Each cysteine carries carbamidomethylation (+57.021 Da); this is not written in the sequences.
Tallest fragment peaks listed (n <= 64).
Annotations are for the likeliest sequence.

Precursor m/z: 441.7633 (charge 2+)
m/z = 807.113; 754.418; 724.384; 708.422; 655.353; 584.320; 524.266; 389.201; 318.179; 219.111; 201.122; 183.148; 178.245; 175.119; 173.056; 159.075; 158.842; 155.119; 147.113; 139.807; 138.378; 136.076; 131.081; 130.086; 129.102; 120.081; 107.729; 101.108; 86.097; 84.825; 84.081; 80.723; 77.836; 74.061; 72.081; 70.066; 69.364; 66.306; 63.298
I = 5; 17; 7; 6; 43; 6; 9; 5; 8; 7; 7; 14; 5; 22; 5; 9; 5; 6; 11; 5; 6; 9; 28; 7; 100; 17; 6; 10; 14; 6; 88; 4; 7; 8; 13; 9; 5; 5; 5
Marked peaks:
y1+ +R 175.119
y4+ +FVY 584.320
y5+ +A 655.353
y6+ +V 754.418
b6+ 708.422
a1+ 101.108
imm(V) 72.081
imm(K-NH3) 84.081
imm(F) 120.081
imm(Y) 136.076
Peptide matches:
- KVAFVYR (prob. 95%)
Mods: none | Molecular formula: C43H67N11O9 | Theoretical neutral mass: 881.5123 Da | Mass error: -0.3 ppm | Matched intensity: 42% | Cleavages seen: 4 of 6 | Protein: Ribosomal protein L35Ae (ASPBRDRAFT_26215, A0A1L9UVP2) | Residues: 50-56 | Species: Aspergillus brasiliensis | Measured neutral mass: 881.512 Da

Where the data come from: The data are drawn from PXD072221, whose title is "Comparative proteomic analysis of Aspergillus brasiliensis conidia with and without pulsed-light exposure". The sample comes from Aspergillus brasiliensis CBS 101740. Sample details: strain: CBS 101740; material: conidia; treatment: untreated control; dose: 0 J/cm2. Proteins were digested with trypsin. MS/MS acquired on Q Exactive HF.